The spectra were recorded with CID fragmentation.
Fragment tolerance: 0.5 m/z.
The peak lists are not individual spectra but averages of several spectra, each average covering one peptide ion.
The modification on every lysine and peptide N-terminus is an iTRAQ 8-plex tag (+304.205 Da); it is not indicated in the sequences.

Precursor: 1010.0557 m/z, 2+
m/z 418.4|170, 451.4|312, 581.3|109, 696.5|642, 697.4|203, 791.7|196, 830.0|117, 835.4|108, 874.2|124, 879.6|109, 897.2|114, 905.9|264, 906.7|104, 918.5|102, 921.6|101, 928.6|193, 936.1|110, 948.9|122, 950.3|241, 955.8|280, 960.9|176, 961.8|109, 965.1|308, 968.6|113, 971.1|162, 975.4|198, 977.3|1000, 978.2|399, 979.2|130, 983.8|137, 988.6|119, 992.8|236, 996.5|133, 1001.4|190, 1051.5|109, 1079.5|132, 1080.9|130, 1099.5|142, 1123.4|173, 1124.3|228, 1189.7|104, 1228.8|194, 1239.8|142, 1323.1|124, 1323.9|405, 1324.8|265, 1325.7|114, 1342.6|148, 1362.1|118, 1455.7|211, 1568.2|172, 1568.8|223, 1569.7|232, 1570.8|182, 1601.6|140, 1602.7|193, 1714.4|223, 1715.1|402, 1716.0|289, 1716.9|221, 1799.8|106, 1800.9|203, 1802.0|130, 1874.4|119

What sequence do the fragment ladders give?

Precursor m/z 1010.0557, charge 2+, neutral mass 2018.097 Da.

y series, read from the C-terminus, beginning at water plus a proton (19.018):
y1 451.4: +432.4 = K(+304.21)
y(n) 791.7: +340.3 = an open gap
y(n) 1051.5: +259.8 = tentatively E + M, or F + L/I, or L/I + M(+15.99), or P + Y, order unknown
y(n) 1323.9: +272.4 = an open gap
Last y -> MH+ (whole peptide): 695.2 = an open gap

b ladder, starting at 1.007 for a proton, read from the N-terminus:
b1 418.4: +417.4 = L/I with the terminal +304.21
b2 581.3: +162.9 = Y
b3 696.5: +115.2 = D
b(n) 968.6: +272.1 = an open gap
b(n) 1099.5: +130.9 = M
b(n) 1228.8: +129.3 = E
b(n) 1342.6: +113.8 = N
b(n) 1455.7: +113.1 = L/I
b(n) 1568.8: +113.1 = L/I
From the last b ion up to MH+ less water: 432.3 = K(+304.21)

What the steps support is LYD{272.1}MENLLK; they leave the rest open. L = Leu or Ile.

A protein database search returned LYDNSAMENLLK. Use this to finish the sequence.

The gap of 272.1 is NSA, calculated 272.112.
The peptide's calculated mass is 2018.097 Da.

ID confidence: 99%
Labelled peaks:
696.5 → b(3)
1323.9 → y(9)
451.4 → y(1)
1324.8 → y(9) isotope
1569.7 → b(11) isotope
1568.8 → b(11)
1455.7 → b(10)
697.4 → b(3) isotope
791.7 → y(4)
1228.8 → b(8)
1001.4 → precursor-H2O²⁺
418.4 → b(1)
1342.6 → b(9)
1099.5 → b(7)
968.6 → b(6)
879.6 → b(5)-H2O
1051.5 → y(6)
581.3 → b(2)